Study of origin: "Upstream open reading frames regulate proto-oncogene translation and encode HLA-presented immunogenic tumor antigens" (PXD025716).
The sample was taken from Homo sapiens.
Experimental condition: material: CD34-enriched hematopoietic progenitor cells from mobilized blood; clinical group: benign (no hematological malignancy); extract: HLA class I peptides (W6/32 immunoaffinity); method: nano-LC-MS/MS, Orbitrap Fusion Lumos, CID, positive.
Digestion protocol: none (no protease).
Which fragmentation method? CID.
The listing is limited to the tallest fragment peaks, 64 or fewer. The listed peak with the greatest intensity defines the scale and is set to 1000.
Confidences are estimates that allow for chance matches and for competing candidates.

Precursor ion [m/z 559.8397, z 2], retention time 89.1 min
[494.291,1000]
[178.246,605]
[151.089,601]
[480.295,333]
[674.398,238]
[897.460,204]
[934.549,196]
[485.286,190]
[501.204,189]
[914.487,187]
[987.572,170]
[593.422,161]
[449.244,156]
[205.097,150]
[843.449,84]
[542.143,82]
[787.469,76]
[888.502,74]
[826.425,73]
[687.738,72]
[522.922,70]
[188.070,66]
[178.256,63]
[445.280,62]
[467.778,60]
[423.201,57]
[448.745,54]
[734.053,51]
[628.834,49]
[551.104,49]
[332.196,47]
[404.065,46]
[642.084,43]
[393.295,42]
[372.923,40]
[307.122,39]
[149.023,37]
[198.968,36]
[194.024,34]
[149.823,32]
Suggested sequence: AIFLWRTVL
Confidence in the match: 99%
Theoretical neutral mass: 1117.6648 Da | Mass error: +0.0 ppm | Matched intensity: 35% | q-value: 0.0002 | From protein: Transport and Golgi organization protein 1 homolog (MIA3, Q5JRA6) | Protein's organism: Homo sapiens | Observed mass: 1117.665 Da | Residues the ladder does not order: A1-I2, W5-T7
Peaks accounted for: 494.291 is b8++, 674.398 is y5+, 934.549 is y7+, 485.286 is b8-H2O++, 987.572 is b8+, 888.502 is b7+, 445.280 is b4+, 467.778 is y7++, 332.196 is b3+